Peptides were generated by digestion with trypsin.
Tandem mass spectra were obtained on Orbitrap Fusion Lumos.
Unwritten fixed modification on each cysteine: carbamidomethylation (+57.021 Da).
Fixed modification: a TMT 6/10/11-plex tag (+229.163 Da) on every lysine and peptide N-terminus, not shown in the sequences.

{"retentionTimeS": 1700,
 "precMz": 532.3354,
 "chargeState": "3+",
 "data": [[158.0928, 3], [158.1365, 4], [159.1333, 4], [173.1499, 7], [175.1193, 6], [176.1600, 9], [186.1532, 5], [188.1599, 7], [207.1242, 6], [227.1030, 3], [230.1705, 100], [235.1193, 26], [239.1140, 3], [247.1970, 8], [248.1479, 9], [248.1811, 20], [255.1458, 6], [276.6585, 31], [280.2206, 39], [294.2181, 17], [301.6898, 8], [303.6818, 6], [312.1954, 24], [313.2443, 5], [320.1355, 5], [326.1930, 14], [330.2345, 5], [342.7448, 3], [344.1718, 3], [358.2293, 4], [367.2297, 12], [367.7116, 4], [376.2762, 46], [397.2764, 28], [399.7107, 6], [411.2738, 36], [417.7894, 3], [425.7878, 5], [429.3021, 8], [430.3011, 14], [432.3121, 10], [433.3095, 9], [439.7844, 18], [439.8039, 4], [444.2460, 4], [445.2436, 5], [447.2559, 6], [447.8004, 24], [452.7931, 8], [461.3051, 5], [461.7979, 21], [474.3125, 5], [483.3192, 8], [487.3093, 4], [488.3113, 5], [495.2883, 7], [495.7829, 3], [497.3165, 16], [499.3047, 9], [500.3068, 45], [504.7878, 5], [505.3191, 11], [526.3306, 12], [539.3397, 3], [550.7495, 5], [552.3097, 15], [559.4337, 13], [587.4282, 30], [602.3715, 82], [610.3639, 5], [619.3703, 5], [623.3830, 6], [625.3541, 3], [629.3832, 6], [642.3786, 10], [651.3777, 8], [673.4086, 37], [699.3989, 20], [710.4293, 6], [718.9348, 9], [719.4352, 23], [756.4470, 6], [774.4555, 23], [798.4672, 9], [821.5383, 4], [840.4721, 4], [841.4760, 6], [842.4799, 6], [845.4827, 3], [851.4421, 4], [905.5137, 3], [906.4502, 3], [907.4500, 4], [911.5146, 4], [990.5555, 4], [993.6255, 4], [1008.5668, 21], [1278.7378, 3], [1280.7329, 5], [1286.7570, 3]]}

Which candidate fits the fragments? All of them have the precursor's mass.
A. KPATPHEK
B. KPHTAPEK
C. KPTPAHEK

Option: B; peptide: KPHTAPEK. Ion types: b and y; matched: 11 for A, 18 for B and 10 for C.

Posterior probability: 99%
Interpreted peaks:
376.2762,y1 +K
505.3191,y2 +E
602.3715,y3 +P
301.6898,y3^2+
673.4086,y4 +A
774.4555,y5 +T
911.5146,y6 +H
1008.5668,y7 +P
504.7878,y7^2+
587.4282,b1 +K
294.2181,b1^2+
342.7448,b2^2+ +P
821.5383,b3 +H
411.2738,b3^2+
461.7979,b4^2+ +T
993.6255,b5 +A
497.3165,b5^2+
610.3639,b7^2+ +PE
487.3093,y2-H2O
756.4470,y5-H2O
447.2559,y6-H2O^2+
990.5555,y7-H2O
495.7829,y7-H2O^2+
452.7931,b4-H2O^2+
488.3113,b5-H2O^2+
559.4337,a1
526.3306,prec-H2O^3+
230.1705,cleaved tag